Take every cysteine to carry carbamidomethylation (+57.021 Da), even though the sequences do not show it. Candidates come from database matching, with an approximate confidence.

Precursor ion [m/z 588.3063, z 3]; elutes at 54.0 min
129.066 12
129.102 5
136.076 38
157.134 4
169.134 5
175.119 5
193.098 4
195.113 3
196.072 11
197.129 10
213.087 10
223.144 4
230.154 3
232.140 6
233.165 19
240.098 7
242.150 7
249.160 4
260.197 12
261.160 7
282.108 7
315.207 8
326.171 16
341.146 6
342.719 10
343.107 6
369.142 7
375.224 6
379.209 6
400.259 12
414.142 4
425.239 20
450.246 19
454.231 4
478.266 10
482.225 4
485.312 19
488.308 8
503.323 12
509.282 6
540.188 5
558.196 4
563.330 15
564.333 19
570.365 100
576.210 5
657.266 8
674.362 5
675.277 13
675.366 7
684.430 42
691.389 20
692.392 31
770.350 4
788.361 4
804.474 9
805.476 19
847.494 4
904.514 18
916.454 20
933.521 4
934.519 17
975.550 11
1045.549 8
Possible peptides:
1. EACASGVLAGYPVIDLK (99%)
Theoretical neutral mass: 1761.8971 Da
Mass error: -0.0 ppm
Matched intensity: 30%
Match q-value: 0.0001
Protein: Elongation factor G 2 (fusB, P74228)
Position in protein: 544-560
Protein's organism: Synechocystis sp.
Order not fixed by the main ion series: E1-G6, P12-V13, L16-K17
Fragment matches: y1-H2O at 129.102, Y immonium at 136.076, int. LAG at 242.150, y2 at 260.197, y6^2 at 342.719, b3-H2O at 343.107, y3 at 375.224, b4-H2O at 414.142, int. PVID at 425.239, y4 at 488.308, b6-H2O at 558.196, b6 at 576.210, b7-H2O at 657.266, b7 at 675.277, y6 at 684.430, b8-H2O at 770.350, b8 at 788.361, y7 at 847.494, y8 at 904.514, y9 at 975.550

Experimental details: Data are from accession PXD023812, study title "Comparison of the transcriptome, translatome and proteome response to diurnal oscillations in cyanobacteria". Biological source: Synechocystis sp. PCC 6803 substr. GT-I. Experimental condition: strain: PCC 6803 substrain GT-I; material: cells; medium: BG-11; setting: turbidostat photobioreactor, artificial day-night light regime, 7% CO2. Digestion enzyme: trypsin. Mass spectrometer: Q Exactive HF. Fragmentation method: HCD.